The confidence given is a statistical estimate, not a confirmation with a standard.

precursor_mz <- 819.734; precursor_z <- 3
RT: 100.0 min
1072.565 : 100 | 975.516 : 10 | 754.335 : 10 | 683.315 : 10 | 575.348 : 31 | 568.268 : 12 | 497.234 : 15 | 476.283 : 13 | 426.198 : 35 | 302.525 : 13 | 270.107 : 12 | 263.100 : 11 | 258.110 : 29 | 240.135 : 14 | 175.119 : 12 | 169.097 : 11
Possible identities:
1) AADPAAADAFDAAVQPGDLDVISTR [0.90]
PTMs: none
Chemical formula: C105H165N29O39
Calculated monoisotopic mass: 2456.1819 Da
Residues the ladder does not order: A1-D3, P4-A5, D8-A9, F10-Q15, G17-D20, I22-T24
Peak annotations: y(1)+ at 175.12, y(4)+ at 476.28, y(5)+ at 575.35, y(9)+ at 975.52, y(10)+ at 1072.57, b(3)+ at 258.11, b(5)+ at 426.20, b(6)+ at 497.23, b(7)+ at 568.27, b(9)+ at 754.34, int(PA) at 169.10, int(PAA) at 240.14, int(FD) at 263.10, int(PGD) at 270.11

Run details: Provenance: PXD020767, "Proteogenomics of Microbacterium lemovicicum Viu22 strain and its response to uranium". Source species: Microbacterium sp. LEw-1055. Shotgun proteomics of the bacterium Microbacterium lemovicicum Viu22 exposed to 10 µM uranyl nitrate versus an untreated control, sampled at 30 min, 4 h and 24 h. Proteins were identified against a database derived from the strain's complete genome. Conditions of this sample: strain: Viu22. Digestion: trypsin. Run on Q Exactive HF.